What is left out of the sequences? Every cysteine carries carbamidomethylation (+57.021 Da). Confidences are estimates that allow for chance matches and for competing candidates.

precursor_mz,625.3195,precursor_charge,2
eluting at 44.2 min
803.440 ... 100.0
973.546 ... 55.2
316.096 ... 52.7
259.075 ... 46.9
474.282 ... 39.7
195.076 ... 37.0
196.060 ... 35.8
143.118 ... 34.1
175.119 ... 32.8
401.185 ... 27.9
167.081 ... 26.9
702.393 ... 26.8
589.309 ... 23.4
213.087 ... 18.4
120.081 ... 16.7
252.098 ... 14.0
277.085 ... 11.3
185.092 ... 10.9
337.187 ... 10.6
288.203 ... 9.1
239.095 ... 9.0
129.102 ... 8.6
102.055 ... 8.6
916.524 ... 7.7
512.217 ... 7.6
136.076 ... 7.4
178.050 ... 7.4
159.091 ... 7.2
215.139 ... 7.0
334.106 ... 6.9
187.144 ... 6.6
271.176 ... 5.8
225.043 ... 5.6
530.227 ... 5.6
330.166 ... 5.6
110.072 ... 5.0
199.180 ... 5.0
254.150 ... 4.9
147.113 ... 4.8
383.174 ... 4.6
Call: EM[+15.9949]GITLDWIR
Estimated confidence: 0.99
Mass error: +5.7 ppm; Bonds covered: 8 of 9; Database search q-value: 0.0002; Protein: Triosephosphate isomerase (tpiA, C7GDN1); Order not fixed by the main ion series: E1-M2
Matched peaks:
| m/z | ion |
|---|---|
| 175.119 | y1 |
| 288.203 | y2 |
| 474.282 | y3 |
| 589.309 | y4 |
| 702.393 | y5 |
| 803.440 | y6 |
| 916.524 | y7 |
| 973.546 | y8 |
| 277.085 | b2 |
| 334.106 | b3 |
| 271.176 | y2-NH3 |
| 213.087 | b2-CH4SO |
| 259.075 | b2-H2O |
| 316.096 | b3-H2O |
| 530.227 | b5-H2O |
| 102.055 | a1 |
| 187.144 | internal IT-CO |
| 215.139 | internal IT |
| 330.166 | internal TLD |
| 159.091 | immonium W |

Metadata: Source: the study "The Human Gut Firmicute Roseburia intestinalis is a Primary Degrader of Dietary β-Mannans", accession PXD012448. Taxonomy: Roseburia intestinalis L1-82. Recorded for this sample: strain: L1-82; genome: PRJNA30005; medium: YCFA with 0.5% acetylated galactoglucomannan; time: mid-exponential phase. Peptides were produced with trypsin as the protease. The spectra come from Q Exactive, and fragmentation was by HCD.